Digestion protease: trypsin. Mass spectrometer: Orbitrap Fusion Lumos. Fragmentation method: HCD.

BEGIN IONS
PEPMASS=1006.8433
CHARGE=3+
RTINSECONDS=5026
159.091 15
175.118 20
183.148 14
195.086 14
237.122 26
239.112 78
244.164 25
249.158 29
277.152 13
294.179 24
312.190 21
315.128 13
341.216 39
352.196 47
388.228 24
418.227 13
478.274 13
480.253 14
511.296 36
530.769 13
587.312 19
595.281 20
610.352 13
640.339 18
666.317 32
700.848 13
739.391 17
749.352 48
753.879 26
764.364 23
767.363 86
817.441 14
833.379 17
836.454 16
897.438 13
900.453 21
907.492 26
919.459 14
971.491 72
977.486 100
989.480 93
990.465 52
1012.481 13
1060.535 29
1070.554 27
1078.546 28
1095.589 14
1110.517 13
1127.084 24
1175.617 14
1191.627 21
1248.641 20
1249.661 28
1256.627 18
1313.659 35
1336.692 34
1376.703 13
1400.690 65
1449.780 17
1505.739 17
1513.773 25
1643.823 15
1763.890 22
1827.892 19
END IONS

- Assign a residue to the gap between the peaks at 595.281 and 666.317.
  A difference of 71.036 is observed; it matches alanine (A), residue mass 71.037.

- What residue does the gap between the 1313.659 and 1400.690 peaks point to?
  A gap of 87.031 fits serine (S), residue mass 87.032.

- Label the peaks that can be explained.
  159.09  Imm-W
239.11  b2
294.18  int TPL-H2O
312.19  int TPL
315.13  int QDA
352.20  b3
480.25  b4
511.30  y4
530.77  b10-H2O++
587.31  b11-H2O++
595.28  b5
610.35  int PLTLGQ
640.34  y5
666.32  b6
700.85  y12++
749.35  b7-H2O
767.36  b7
836.45  y7-CH4SO
900.45  y7
907.49  y8-CH4SO
971.49  y8
1060.54  b10-H2O
1070.55  y9
1078.55  b10
1191.63  b11
1248.64  b12
1249.66  y11-CH4SO
1256.63  y10
1313.66  y11
1336.69  y12-CH4SO
1376.70  b13
1400.69  y12
1449.78  y13-CH4SO
1505.74  b14
1513.77  y13
1763.89  y16-CH4SO
1827.89  y16

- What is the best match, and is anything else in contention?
  1) THLQDATPLTLGQEISGWVAM(+15.99)LEHNLK | very strong, 99%